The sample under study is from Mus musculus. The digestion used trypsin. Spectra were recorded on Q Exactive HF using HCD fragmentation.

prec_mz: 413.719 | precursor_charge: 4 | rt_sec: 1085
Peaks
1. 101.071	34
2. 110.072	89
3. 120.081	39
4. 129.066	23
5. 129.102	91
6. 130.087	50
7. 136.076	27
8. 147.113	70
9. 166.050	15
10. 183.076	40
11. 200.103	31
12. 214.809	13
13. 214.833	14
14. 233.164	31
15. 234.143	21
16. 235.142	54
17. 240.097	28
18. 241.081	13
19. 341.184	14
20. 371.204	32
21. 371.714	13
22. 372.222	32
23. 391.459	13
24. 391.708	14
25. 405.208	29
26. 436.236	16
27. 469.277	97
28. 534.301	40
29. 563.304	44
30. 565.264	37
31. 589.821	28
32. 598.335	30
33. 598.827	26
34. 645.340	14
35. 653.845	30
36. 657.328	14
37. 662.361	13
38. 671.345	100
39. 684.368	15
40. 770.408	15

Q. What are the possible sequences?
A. AQEQQQRVAELHSK (prob. 0.99)

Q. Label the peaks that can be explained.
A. 147.113 y(1), 234.143 y(2), 371.204 y(3), 684.368 y(6), 534.301 y(9)^2, 598.335 y(10)^2, 662.361 y(11)^2, 200.103 b(2), 129.102 y(1)-18, 130.087 y(1)-17, 589.821 y(10)-17^2, 653.845 y(11)-17^2, 183.076 b(2)-17, 101.071 imm(Q), 110.072 imm(H)

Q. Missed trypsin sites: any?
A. Cleavage was missed after R7, for a total of 1.

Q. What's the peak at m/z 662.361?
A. m/z 662.361 corresponds to y(11)^2, i.e. the last 11 residues (QQQRVAELHSK), charge 2+.

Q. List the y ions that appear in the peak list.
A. y1, y2, y3, y6, y9, y10 and y11.

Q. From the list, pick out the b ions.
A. b2.